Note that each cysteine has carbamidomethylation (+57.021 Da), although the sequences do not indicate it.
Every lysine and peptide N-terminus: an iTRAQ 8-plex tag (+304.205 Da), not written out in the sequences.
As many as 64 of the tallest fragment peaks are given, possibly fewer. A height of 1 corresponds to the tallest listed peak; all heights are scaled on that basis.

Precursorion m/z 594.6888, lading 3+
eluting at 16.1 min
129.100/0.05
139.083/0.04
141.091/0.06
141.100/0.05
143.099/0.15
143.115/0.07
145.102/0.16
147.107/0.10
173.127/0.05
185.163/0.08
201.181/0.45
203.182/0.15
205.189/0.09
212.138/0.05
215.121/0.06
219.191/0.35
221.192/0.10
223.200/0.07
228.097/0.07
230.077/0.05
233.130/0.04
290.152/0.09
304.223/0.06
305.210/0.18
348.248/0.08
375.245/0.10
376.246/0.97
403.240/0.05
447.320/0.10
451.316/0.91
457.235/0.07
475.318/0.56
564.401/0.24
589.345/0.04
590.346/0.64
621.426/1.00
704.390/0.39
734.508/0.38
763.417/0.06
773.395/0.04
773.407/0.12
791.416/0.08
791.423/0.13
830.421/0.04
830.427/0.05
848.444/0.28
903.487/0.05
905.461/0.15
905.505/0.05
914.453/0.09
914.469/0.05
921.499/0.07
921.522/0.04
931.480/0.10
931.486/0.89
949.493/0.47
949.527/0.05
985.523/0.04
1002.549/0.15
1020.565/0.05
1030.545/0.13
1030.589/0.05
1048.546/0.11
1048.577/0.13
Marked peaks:
y3	621.426
b1	376.246
y1	451.316
b3	590.346
b2	475.318
b7	949.493
b4	704.390
y4	734.508
b6	848.444
y2	564.401
b8-H2O	1030.545
b5	791.423
b5-H2O	773.407
b8	1048.546
a2	447.320
b7-H2O	931.480
a1	348.248
a7	921.499
b6-H2O	830.427
internal-DN	230.077
a8	1020.565
Interpretation: AVDNSGTVIGIK 99%
Calculated mass: 1781.0508 Da | Mass error: -3.5 ppm | Cleavages seen: 11 of 11 | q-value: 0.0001 | Neutral mass: 1781.045 Da | Order not shown by the fragments: none

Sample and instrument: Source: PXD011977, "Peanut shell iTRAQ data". Source species: Arachis hypogaea. Enzymatic digestion was performed using trypsin. The experiment used TripleTOF 5600 as its mass spectrometer.